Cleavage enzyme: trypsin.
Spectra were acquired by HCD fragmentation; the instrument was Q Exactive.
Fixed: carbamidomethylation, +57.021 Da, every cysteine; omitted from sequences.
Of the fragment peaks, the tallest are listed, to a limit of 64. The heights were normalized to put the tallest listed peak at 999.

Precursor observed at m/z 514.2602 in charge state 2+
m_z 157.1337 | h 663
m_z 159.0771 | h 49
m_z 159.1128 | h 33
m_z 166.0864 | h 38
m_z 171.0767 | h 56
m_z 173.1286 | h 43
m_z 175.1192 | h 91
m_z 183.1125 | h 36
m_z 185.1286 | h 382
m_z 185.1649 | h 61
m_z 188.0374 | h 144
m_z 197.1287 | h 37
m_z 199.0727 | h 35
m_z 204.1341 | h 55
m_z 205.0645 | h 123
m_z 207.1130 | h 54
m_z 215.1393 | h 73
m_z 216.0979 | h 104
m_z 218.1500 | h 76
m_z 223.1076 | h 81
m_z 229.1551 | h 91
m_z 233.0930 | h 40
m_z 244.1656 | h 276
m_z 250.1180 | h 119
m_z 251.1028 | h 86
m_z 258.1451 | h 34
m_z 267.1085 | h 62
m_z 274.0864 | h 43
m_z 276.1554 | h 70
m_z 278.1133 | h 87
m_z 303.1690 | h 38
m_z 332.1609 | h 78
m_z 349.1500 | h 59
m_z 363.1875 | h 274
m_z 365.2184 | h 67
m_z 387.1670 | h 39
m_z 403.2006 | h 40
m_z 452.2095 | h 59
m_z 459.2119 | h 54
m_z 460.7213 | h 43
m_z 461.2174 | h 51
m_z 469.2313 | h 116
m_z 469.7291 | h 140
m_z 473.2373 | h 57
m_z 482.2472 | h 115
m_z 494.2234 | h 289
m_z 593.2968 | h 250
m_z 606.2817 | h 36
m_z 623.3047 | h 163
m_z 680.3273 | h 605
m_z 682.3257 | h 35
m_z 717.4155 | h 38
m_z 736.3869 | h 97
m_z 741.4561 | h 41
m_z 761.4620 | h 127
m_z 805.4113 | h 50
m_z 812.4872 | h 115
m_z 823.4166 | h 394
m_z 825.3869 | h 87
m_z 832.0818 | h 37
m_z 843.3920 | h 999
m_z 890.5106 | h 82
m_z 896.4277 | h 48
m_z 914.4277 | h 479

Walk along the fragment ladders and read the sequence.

At charge 2+, a precursor m/z of 514.2602 gives a neutral mass of 1026.506 Da.

The y ladder begins at 19.018 (water plus a proton) and is read from the C-terminus:
y2 276.1554: +257.1376 = a mass that would fit E + K, or R + T
y3 363.1875: +87.0321 = S
y4 494.2234: +131.0359 = M
y5 593.2968: +99.0734 = V
y6 680.3273: +87.0305 = S
y7 843.3920: +163.0647 = Y
y8 914.4277: +71.0357 = A
Step from the last y ion to MH+: 113.09 = L/I

Result: LAYSVMS<gap 257.1376>, incomplete where a mass is shown. Read L as L or I.

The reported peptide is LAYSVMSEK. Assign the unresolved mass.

EK accounts for the 257.1376 gap (calc. 257.138).
Total: 1026.506 Da calculated, 1026.506 Da from the precursor.

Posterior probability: 0.99
Peak annotations:
* 157.1337 = a2
* 185.1286 = b2
* 223.1076 = int. YS-CO
* 233.0930 = int. YS-H2O
* 251.1028 = int. YS
* 258.1451 = y2-H2O
* 276.1554 = y2
* 363.1875 = y3
* 494.2234 = y4
* 593.2968 = y5
* 680.3273 = y6
* 825.3869 = y7-H2O
* 843.3920 = y7
* 914.4277 = y8